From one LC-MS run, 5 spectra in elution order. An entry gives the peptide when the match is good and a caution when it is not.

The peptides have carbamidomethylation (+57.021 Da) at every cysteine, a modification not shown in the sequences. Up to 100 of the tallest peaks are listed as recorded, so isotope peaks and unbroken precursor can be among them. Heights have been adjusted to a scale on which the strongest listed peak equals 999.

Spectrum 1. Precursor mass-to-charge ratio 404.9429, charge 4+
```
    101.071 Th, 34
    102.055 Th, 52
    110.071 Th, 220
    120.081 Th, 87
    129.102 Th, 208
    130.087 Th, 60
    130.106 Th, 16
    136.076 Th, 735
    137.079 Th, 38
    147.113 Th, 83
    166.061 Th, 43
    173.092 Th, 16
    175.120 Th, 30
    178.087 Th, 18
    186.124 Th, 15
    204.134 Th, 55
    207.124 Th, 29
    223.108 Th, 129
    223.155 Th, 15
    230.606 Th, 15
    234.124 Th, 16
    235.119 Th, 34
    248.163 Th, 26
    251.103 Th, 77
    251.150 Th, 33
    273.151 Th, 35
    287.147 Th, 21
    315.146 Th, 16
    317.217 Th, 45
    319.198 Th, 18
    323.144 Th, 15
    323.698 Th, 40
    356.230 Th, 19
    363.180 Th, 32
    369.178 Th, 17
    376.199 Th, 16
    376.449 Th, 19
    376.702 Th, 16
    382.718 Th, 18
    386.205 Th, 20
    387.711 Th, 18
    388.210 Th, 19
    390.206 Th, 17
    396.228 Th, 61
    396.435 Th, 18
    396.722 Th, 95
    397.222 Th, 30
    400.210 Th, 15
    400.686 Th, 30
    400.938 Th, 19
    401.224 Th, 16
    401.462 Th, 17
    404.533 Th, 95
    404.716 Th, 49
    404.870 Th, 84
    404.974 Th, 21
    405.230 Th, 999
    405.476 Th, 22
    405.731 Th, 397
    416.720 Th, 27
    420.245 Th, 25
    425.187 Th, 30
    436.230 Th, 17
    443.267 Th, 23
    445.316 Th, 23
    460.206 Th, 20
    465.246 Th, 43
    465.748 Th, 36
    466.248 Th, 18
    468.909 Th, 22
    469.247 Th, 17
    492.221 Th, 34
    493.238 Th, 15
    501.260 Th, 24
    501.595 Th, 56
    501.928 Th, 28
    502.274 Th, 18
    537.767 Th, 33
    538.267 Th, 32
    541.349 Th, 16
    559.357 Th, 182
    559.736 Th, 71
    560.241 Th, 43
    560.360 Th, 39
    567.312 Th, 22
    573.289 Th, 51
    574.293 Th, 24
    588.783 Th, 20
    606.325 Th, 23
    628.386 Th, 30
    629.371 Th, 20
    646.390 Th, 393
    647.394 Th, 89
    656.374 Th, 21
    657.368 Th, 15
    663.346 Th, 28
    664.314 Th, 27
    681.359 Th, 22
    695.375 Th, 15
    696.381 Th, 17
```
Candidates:
* KEQLGT(-18.01)EGYHEMGR, low
* KEQLGTE(-18.01)GYHEMGR, very low
Observed mass: 1615.742 Da
Ions assigned under the best match: immonium Q (101.071); immonium E (102.055); immonium H (110.071); immonium Y (136.076); immonium Y isotope (137.079); y1 (175.120); y5 2+ (315.146); y3 (363.180); b3-NH3 (369.178); b3 (386.205); p-NH3 4+ (400.686); p-NH3 4+ isotope (400.938); y7 2+ (425.187); y4 (492.221); y10 2+ (559.736); y10 2+ isotope (560.241)

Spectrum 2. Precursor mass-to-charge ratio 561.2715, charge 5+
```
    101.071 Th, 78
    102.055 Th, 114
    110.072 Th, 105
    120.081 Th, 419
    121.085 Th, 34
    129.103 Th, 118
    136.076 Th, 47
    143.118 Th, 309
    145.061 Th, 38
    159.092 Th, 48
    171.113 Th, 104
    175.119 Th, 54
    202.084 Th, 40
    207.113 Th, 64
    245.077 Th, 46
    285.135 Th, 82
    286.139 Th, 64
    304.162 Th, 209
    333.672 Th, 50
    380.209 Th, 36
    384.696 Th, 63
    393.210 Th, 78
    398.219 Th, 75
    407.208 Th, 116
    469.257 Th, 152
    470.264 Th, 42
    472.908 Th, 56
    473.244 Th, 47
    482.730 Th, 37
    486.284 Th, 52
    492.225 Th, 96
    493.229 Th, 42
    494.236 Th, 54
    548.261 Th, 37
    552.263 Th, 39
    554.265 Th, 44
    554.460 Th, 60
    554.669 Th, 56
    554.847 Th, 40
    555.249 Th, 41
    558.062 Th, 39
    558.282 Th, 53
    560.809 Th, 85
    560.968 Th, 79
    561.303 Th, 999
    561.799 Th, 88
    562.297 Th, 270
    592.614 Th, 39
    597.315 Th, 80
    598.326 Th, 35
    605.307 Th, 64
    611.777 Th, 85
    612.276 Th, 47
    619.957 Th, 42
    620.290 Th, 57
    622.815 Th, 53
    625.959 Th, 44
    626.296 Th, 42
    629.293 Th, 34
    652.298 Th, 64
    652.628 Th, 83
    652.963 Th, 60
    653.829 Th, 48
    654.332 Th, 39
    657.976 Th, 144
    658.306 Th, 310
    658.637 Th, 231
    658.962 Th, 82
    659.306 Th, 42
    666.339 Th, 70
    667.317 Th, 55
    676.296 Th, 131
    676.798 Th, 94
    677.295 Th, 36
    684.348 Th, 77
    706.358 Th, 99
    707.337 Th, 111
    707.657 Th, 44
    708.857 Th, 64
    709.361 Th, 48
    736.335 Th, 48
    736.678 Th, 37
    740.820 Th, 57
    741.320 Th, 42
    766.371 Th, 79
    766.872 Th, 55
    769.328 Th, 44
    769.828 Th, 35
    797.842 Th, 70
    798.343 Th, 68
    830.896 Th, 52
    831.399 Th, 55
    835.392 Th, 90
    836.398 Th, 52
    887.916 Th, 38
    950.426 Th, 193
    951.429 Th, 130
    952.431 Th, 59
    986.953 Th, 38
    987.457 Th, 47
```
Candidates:
* HFLAQSFNT(-18.01)NEDTAEKLRSPDDER, moderate
Observed mass: 2801.321 Da
Ions assigned: immonium Q (101.071); immonium E (102.055); immonium H (110.072); immonium F (120.081); immonium F isotope (121.085); y1 (175.119); b2 (285.135); y2 (304.162); b6-H2O 2+ (333.672); b3-H2O (380.209); b3 (398.219); b7-H2O 2+ (407.208); b4 (469.257); b4 isotope (470.264); y12 3+ (472.908); y12 3+ isotope (473.244); y14 3+ (554.265); b5 (597.315); y16 3+ (619.957); y16 3+ isotope (620.290); y10 2+ (622.815); y17 3+ (657.976); y17 3+ isotope (658.306); y17 3+ 2nd isotope (658.637); b6-H2O (666.339); b6-NH3 (667.317); b6 (684.348); y12 2+ (708.857); y12 2+ isotope (709.361); y13 2+ (766.371); y13 2+ isotope (766.872); y14 2+ (830.896); y14 2+ isotope (831.399); y15 2+ (887.916)

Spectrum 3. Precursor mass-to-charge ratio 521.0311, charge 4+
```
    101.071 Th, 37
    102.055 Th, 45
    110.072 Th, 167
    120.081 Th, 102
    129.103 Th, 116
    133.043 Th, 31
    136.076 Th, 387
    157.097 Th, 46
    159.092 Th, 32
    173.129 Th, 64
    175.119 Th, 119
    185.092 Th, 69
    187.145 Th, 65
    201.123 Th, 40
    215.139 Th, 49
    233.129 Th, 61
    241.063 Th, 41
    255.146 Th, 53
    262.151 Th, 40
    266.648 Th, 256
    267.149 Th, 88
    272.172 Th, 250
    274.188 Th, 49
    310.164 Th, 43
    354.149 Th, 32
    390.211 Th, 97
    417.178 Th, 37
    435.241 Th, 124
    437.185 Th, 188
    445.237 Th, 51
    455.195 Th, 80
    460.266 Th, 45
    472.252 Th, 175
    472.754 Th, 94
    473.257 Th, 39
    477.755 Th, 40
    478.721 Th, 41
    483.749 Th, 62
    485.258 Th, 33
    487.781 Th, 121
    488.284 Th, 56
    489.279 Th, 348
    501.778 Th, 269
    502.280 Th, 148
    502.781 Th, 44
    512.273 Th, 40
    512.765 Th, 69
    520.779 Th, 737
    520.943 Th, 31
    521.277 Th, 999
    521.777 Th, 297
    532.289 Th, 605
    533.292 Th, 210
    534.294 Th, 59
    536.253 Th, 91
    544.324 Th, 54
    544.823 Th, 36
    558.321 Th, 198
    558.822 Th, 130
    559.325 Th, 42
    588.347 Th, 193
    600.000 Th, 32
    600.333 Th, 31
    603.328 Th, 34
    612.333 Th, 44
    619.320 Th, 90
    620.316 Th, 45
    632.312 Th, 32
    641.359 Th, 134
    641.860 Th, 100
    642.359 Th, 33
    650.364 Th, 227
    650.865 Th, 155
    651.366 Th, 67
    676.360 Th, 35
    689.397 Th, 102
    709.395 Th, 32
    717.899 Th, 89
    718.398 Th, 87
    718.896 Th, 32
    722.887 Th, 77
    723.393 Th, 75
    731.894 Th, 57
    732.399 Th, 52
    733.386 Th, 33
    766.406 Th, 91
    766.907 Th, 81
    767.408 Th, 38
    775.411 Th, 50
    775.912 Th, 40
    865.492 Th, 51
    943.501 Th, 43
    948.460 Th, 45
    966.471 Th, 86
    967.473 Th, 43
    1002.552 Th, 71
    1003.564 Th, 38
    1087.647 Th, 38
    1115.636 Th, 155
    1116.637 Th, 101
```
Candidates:
* LTLN(-17.03)RNGLHLPSYSPYPR, very low
* LTLNRN(-17.03)GLHLPSYSPYPR, very low
Observed mass: 2080.095 Da
Ions assigned under the best match: immonium H (110.072); immonium Y (136.076); internal PS-CO (157.097); y1 (175.119); internal PS (185.092); a2 (187.145); b2 (215.139); y2-NH3 (255.146); y4 2+ (266.648); y4 2+ isotope (267.149); y2 (272.172); y5 2+ (310.164); y3 (435.241); b9 2+ (501.778); b9 2+ isotope (502.280); b9 2+ 2nd isotope (502.781); y4 (532.289); y4 isotope (533.292); y4 2nd isotope (534.294); b10 2+ (558.321); b10 2+ isotope (558.822); b10 2+ 2nd isotope (559.325); y5 (619.320); b12-H2O 2+ (641.359); b12-H2O 2+ isotope (641.860); b12-H2O 2+ 2nd isotope (642.359); b12 2+ (650.364); b12 2+ isotope (650.865); b12 2+ 2nd isotope (651.366); b13-H2O 2+ (722.887); b13-H2O 2+ isotope (723.393); b13 2+ (731.894); b13 2+ isotope (732.399); b14-H2O 2+ (766.406); b14-H2O 2+ isotope (766.907); b14-H2O 2+ 2nd isotope (767.408); b14 2+ (775.411); b14 2+ isotope (775.912); b8 (865.492); y8-H2O (948.460); y8 (966.471); y8 isotope (967.473); b9 (1002.552); a10 (1087.647); b10 (1115.636); b10 isotope (1116.637)

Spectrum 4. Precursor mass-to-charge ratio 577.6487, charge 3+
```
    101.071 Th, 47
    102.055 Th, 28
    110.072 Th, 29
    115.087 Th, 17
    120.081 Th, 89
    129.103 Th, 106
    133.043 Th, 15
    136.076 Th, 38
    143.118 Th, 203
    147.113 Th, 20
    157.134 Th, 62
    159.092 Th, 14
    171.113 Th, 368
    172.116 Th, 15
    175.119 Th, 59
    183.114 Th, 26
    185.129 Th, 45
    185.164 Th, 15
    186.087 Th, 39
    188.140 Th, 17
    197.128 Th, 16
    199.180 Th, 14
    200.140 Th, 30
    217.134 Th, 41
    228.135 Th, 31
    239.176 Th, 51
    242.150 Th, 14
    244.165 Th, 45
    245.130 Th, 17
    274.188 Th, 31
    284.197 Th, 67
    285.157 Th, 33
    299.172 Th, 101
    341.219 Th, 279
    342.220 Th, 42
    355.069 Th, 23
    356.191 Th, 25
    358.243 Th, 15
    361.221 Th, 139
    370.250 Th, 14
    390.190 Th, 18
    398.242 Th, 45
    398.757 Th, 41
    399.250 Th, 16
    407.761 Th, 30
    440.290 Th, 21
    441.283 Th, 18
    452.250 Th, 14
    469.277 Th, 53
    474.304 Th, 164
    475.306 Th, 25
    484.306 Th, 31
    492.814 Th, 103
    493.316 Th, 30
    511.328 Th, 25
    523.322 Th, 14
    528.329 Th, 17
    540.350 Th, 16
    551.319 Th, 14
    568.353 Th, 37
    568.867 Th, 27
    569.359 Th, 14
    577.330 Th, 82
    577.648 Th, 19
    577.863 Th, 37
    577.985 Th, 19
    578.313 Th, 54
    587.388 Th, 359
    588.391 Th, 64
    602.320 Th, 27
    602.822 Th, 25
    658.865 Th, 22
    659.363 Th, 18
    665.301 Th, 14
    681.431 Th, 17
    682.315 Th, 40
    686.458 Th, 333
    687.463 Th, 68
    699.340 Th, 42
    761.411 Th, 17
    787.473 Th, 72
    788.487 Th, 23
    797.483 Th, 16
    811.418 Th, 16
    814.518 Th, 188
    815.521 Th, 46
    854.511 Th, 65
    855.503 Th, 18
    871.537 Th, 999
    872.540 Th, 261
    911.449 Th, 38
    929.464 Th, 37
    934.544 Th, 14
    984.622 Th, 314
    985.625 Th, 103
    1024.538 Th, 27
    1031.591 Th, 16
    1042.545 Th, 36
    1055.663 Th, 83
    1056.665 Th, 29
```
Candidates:
* QVKN(+0.98)NNPFSFLVPPK selected as M+1, low
* QVKNNN(+0.98)PFSFLVPPK selected as M+1, low
Observed mass: 1729.924 Da (M+1 peak)
Ions assigned under the best match: a1 (101.071); immonium F (120.081); y1-H2O (129.103); y1 (147.113); y3 2+ (171.113); a2 (200.140); b2 (228.135); y2 (244.165); y3 (341.219); y3 isotope (342.220); b7-NH3 2+ (390.190); y4 (440.290); b6-NH3 (682.315); b6 (699.340); y7 (787.473); y8 (934.544); y9 (1031.591)

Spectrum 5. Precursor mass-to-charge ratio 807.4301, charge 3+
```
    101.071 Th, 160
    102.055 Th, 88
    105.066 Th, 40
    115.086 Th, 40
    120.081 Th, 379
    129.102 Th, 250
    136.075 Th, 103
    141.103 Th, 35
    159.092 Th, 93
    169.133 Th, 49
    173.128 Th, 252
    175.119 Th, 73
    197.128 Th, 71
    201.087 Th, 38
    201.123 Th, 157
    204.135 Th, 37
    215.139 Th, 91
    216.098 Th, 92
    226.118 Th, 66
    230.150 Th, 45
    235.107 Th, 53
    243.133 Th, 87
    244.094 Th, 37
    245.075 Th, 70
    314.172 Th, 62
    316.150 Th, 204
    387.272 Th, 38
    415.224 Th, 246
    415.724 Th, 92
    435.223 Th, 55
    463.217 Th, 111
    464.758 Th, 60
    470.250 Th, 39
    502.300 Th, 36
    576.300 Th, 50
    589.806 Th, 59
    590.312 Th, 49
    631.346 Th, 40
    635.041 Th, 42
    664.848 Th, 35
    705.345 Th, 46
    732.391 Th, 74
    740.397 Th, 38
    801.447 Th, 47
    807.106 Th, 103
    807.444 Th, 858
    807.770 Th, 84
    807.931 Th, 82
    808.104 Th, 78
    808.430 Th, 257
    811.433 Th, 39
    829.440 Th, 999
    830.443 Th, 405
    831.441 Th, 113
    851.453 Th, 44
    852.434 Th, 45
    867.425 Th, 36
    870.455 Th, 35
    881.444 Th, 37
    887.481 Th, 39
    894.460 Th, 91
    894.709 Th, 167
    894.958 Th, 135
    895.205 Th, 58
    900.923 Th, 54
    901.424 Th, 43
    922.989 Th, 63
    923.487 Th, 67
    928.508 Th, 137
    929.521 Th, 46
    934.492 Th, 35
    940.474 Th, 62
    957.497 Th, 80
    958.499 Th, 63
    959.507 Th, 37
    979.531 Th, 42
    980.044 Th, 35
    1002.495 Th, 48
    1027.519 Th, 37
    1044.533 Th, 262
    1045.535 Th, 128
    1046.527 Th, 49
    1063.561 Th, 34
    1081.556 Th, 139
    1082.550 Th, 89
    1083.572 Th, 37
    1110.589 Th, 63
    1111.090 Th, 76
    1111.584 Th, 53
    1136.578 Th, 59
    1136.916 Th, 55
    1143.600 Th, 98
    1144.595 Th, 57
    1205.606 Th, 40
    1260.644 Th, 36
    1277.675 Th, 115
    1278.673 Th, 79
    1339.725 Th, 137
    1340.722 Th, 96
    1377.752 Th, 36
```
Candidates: not identified
Observed mass: 2419.268 Da

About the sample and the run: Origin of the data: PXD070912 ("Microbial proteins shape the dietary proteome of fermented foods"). Recorded for this sample: material: tempeh; extract: SDS lysate, S-Trap tryptic peptides. Proteins were cut into peptides with trypsin. Fragmentation was carried out by HCD, with Orbitrap Exploris 480 as the instrument.